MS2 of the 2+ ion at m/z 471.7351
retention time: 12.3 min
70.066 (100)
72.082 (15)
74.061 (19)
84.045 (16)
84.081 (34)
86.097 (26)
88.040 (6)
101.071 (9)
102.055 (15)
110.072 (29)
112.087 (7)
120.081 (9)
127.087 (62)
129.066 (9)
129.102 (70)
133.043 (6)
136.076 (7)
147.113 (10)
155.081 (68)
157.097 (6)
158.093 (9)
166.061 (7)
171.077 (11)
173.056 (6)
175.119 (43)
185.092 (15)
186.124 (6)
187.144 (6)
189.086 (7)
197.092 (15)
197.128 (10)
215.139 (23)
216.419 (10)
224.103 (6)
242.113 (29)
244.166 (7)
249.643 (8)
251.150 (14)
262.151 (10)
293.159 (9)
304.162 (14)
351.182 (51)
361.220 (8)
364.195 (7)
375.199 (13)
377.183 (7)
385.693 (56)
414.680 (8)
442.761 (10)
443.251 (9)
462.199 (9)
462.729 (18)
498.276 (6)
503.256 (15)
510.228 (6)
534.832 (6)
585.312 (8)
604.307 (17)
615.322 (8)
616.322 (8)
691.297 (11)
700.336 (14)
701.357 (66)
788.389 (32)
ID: GPSPTQAER, 99%
Mass error: -1.1 ppm; Backbone bonds with an ion: 7 of 8; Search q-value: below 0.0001
Peak identities:
70.066 (100) <P immonium>
72.082 (15) <unknown>
74.061 (19) <T immonium>
84.045 (16) <E-18 immonium>
84.081 (34) <unknown>
86.097 (26) <unknown>
88.040 (6) <unknown>
101.071 (9) <Q immonium>
102.055 (15) <E immonium>
110.072 (29) <unknown>
112.087 (7) <R-17 immonium>
120.081 (9) <unknown>
127.087 (62) <a2>
129.066 (9) <unknown>
129.102 (70) <unknown>
133.043 (6) <unknown>
136.076 (7) <unknown>
147.113 (10) <unknown>
155.081 (68) <b2>
157.097 (6) <internal PS-28>
158.093 (9) <y1-17>
166.061 (7) <unknown>
171.077 (11) <unknown>
173.056 (6) <unknown>
175.119 (43) <y1>
185.092 (15) <internal PS>
186.124 (6) <unknown>
187.144 (6) <unknown>
189.086 (7) <unknown>
197.092 (15) <unknown>
197.128 (10) <unknown>
215.139 (23) <unknown>
216.419 (10) <unknown>
224.103 (6) <b3-18>
242.113 (29) <b3>
244.166 (7) <unknown>
249.643 (8) <unknown>
251.150 (14) <unknown>
262.151 (10) <unknown>
293.159 (9) <unknown>
304.162 (14) <y2>
351.182 (51) <y6(2+)>
361.220 (8) <unknown>
364.195 (7) <unknown>
375.199 (13) <y3>
377.183 (7) <unknown>
385.693 (56) <y7-18(2+)>
414.680 (8) <unknown>
442.761 (10) <unknown>
443.251 (9) <unknown>
462.199 (9) <unknown>
462.729 (18) <prec-18(2+)>
498.276 (6) <unknown>
503.256 (15) <y4>
510.228 (6) <unknown>
534.832 (6) <unknown>
585.312 (8) <unknown>
604.307 (17) <y5>
615.322 (8) <unknown>
616.322 (8) <unknown>
691.297 (11) <unknown>
700.336 (14) <unknown>
701.357 (66) <y6>
788.389 (32) <y7>

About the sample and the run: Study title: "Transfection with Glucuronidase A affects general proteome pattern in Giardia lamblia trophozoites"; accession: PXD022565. Organism of origin: Giardia duodenalis assemblage B. Sample details: strain: WBC6; material: trophozoites; genotype: wild type (untransfected); medium: modified TYI-S-33. Proteins were subjected to digestion with trypsin. The spectra come from Q Exactive HF, and fragmentation was by HCD.